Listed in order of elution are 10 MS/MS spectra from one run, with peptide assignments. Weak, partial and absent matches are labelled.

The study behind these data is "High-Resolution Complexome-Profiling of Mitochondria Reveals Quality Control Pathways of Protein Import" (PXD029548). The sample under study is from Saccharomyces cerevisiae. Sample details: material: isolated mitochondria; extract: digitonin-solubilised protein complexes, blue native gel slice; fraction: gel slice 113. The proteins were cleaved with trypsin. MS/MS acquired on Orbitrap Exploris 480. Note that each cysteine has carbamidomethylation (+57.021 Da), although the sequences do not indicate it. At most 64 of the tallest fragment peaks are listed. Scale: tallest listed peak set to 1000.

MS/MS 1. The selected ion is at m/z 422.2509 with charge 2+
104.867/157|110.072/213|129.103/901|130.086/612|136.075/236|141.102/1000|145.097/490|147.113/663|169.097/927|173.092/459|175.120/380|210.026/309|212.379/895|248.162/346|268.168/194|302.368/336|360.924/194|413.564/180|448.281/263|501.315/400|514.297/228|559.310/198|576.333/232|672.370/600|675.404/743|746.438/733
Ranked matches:
1. PAVQSITK (confident)
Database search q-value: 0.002 | Protein's organism: Saccharomyces cerevisiae | Termini: one end was not made by the enzyme
Peaks accounted for:
| m/z | ion |
|---|---|
| 129.10 | y1-H2O |
| 130.09 | y1-NH3 |
| 141.10 | a2 |
| 147.11 | y1 |
| 169.10 | b2 |
| 248.16 | y2 |
| 268.17 | b3 |
| 448.28 | y4 |
| 559.31 | y5-NH3 |
| 576.33 | y5 |
| 675.40 | y6 |
| 746.44 | y7 |

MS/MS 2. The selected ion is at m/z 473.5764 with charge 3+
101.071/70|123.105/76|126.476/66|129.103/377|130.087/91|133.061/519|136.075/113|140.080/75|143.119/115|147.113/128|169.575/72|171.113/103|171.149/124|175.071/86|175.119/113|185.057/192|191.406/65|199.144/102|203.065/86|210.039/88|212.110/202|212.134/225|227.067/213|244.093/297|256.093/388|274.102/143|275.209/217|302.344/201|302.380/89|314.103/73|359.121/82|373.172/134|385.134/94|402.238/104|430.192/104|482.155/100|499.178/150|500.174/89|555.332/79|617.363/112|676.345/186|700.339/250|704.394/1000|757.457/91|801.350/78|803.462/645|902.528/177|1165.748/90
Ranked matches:
1. DQDSAVVSS(fo)NIKK (fairly confident)
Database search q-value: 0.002 | Protein's organism: Saccharomyces cerevisiae
Peaks accounted for:
| m/z | ion |
|---|---|
| 101.07 | imm. Q |
| 129.10 | y1-H2O |
| 130.09 | y1-NH3 |
| 147.11 | y1 |
| 227.07 | b2-NH3 |
| 244.09 | b2 |
| 256.09 | int DSA-H2O |
| 274.10 | int DSA |
| 275.21 | y2 |
| 359.12 | b3 |
| 373.17 | int DSAV |
| 402.24 | y7²⁺ |
| 430.19 | int SS(fo)NI |
| 499.18 | b5-H2O |
| 617.36 | y5 |
| 704.39 | y6 |
| 803.46 | y7 |
| 902.53 | y8 |

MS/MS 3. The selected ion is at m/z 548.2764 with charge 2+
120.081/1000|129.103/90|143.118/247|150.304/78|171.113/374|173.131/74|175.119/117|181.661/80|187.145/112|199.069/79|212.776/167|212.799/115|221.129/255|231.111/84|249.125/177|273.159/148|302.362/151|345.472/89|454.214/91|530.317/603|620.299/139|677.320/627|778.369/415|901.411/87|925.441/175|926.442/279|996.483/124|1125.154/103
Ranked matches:
1. VAFTGS(fo)TATGR (tentative)
2. VAFTGST(fo)ATGR (doubtful)
3. VAFTGSTAT(fo)GR (doubtful)
Protein's organism: Saccharomyces cerevisiae
Peaks accounted for (top candidate):
| m/z | ion |
|---|---|
| 120.08 | imm. F |
| 143.12 | a2 |
| 171.11 | b2 |
| 175.12 | y1 |
| 221.13 | int FT-CO |
| 231.11 | int FT-H2O |
| 249.13 | int FT |
| 454.21 | y9-H2O²⁺ |
| 620.30 | y6 |
| 677.32 | y7 |
| 778.37 | y8 |
| 925.44 | y9 |
| 996.48 | y10 |

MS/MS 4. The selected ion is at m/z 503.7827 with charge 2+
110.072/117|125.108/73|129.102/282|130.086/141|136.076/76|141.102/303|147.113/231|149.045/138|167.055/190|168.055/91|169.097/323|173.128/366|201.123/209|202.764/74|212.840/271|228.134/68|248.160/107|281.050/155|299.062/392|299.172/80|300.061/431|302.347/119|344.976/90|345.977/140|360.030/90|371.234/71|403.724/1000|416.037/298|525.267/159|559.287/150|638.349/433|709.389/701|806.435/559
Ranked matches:
1. LSPAINYTK (confident)
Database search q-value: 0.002 | Protein's organism: Saccharomyces cerevisiae | Termini: one end was not made by the enzyme
Peaks accounted for:
| m/z | ion |
|---|---|
| 129.10 | y1-H2O |
| 130.09 | y1-NH3 |
| 136.08 | imm. Y |
| 141.10 | int PA-CO |
| 147.11 | y1 |
| 169.10 | int PA |
| 173.13 | a2 |
| 201.12 | b2 |
| 228.13 | int IN |
| 248.16 | y2 |
| 299.17 | int AIN |
| 403.72 | y7²⁺ |
| 525.27 | y4 |
| 559.29 | int PAINY |
| 638.35 | y5 |
| 709.39 | y6 |
| 806.44 | y7 |

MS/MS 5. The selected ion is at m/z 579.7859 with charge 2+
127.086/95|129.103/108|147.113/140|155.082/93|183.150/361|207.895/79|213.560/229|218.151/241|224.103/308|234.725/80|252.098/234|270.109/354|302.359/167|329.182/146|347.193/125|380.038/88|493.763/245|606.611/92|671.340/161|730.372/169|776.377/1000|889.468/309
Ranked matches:
1. DGPLS(fo)TNVEAK (tentative)
2. DGPLST(fo)NVEAK (doubtful)
Protein's organism: Saccharomyces cerevisiae
Peaks accounted for (top candidate):
| m/z | ion |
|---|---|
| 127.09 | int GP-CO |
| 129.10 | y1-H2O |
| 147.11 | y1 |
| 155.08 | int GP |
| 218.15 | y2 |
| 252.10 | b3-H2O |
| 270.11 | b3 |
| 329.18 | y3-H2O |
| 347.19 | y3 |
| 493.76 | y9²⁺ |
| 776.38 | y7 |
| 889.47 | y8 |

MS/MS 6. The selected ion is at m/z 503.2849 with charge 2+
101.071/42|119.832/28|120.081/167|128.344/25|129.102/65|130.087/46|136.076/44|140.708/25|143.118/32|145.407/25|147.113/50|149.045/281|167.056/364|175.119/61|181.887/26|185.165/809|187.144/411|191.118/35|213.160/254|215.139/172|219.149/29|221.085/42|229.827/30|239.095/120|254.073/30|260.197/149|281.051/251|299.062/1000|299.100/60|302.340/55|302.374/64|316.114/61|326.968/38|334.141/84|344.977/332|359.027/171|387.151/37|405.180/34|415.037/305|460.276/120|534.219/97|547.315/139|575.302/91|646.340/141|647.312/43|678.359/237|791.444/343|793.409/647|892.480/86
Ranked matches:
1. IVFADAELK (confident)
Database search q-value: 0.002 | Protein's organism: Saccharomyces cerevisiae | Termini: one end was not made by the enzyme
Peaks accounted for:
| m/z | ion |
|---|---|
| 120.08 | imm. F |
| 129.10 | y1-H2O |
| 130.09 | y1-NH3 |
| 147.11 | y1 |
| 185.17 | a2 |
| 213.16 | b2 |
| 260.20 | y2 |
| 316.11 | int DAE |
| 334.14 | int FAD |
| 387.15 | int ADAE |
| 405.18 | int FADA |
| 460.28 | y4 |
| 575.30 | y5 |
| 646.34 | y6 |
| 793.41 | y7 |
| 892.48 | y8 |

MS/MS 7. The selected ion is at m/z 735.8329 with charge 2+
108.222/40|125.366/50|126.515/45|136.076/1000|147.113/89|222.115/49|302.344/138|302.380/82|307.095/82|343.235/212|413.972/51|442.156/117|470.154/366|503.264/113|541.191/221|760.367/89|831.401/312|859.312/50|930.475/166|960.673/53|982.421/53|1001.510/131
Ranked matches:
1. (fo)-YDYAVAEQCPVK (fairly confident)
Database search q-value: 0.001 | Protein's organism: Saccharomyces cerevisiae
Peaks accounted for:
| m/z | ion |
|---|---|
| 136.08 | imm. Y |
| 147.11 | y1 |
| 307.10 | b2 |
| 343.24 | y3 |
| 442.16 | a3 |
| 470.15 | b3 |
| 503.26 | y4 |
| 541.19 | b4 |
| 760.37 | y6 |
| 831.40 | y7 |
| 930.48 | y8 |
| 1001.51 | y9 |

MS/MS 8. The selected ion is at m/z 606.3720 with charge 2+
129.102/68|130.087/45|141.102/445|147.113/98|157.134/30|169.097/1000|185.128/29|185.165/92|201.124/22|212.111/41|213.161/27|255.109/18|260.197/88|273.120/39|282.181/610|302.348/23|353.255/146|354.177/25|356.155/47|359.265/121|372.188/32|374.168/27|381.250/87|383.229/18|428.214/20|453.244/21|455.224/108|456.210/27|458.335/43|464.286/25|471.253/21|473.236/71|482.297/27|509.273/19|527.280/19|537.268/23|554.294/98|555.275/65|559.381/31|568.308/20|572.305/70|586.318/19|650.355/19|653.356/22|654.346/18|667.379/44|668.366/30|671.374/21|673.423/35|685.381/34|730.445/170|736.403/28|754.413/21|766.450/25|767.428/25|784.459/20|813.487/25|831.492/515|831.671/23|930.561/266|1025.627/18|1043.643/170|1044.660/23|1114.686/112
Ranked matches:
1. PALVTGNTVVLK (confident)
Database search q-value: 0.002 | Protein's organism: Saccharomyces cerevisiae | Termini: one end was not made by the enzyme
Peaks accounted for:
| m/z | ion |
|---|---|
| 129.10 | y1-H2O |
| 130.09 | y1-NH3 |
| 141.10 | a2 |
| 147.11 | y1 |
| 157.13 | int AL-CO |
| 169.10 | b2 |
| 185.13 | int AL |
| 185.17 | int LV-CO |
| 201.12 | int VT |
| 213.16 | int LV |
| 255.11 | int TGN-H2O |
| 260.20 | y2 |
| 273.12 | int TGN |
| 282.18 | b3 |
| 353.26 | a4 |
| 359.27 | y3 |
| 372.19 | int VTGN |
| 374.17 | int TGNT |
| 381.25 | b4 |
| 458.34 | y4 |
| 464.29 | b5-H2O |
| 482.30 | b5 |
| 559.38 | y5 |
| 653.36 | b7 |
| 673.42 | y6 |
| 730.45 | y7 |
| 736.40 | b8-H2O |
| 754.41 | b8 |
| 813.49 | y8-H2O |
| 831.49 | y8 |
| 930.56 | y9 |
| 1025.63 | y10-H2O |
| 1043.64 | y10 |
| 1114.69 | y11 |

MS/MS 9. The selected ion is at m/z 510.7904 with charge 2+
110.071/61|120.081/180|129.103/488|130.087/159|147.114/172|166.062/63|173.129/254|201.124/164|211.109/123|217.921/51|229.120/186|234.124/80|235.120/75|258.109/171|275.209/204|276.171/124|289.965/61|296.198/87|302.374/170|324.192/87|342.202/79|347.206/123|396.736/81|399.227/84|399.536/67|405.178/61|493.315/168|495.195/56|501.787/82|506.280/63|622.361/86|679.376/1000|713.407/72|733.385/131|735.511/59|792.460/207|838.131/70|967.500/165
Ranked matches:
1. (fo)-LSLGEAFKK (leaning)
2. LS(fo)LGEAFKK (doubtful)
Protein's organism: Saccharomyces cerevisiae
Peaks accounted for (top candidate):
| m/z | ion |
|---|---|
| 120.08 | imm. F |
| 129.10 | y1-H2O |
| 130.09 | y1-NH3 |
| 147.11 | y1 |
| 201.12 | a2 |
| 211.11 | b2-H2O |
| 229.12 | b2 |
| 258.11 | int GEA |
| 275.21 | y2 |
| 276.17 | int FK |
| 324.19 | b3-H2O |
| 342.20 | b3 |
| 396.74 | y7²⁺ |
| 399.23 | b4 |
| 405.18 | int GEAF |
| 493.32 | y4 |
| 501.79 | precursor-H2O²⁺ |
| 622.36 | y5 |
| 679.38 | y6 |
| 792.46 | y7 |

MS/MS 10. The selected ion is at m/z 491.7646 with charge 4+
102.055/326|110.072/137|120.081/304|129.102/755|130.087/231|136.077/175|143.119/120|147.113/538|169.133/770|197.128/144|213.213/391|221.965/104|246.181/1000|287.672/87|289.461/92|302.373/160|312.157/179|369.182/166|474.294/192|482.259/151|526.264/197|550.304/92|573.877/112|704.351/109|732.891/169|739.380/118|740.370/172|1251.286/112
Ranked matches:
1. PVDGLEGTVKEDHILDVK (fairly confident)
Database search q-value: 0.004 | Protein's organism: Saccharomyces cerevisiae | Termini: one end was not made by the enzyme
Peaks accounted for:
| m/z | ion |
|---|---|
| 102.06 | imm. E |
| 110.07 | imm. H |
| 129.10 | y1-H2O |
| 130.09 | y1-NH3 |
| 147.11 | y1 |
| 169.13 | a2 |
| 197.13 | b2 |
| 246.18 | y2 |
| 312.16 | b3 |
| 369.18 | b4 |
| 474.29 | y4 |
| 482.26 | b5 |
| 732.89 | y13-H2O²⁺ |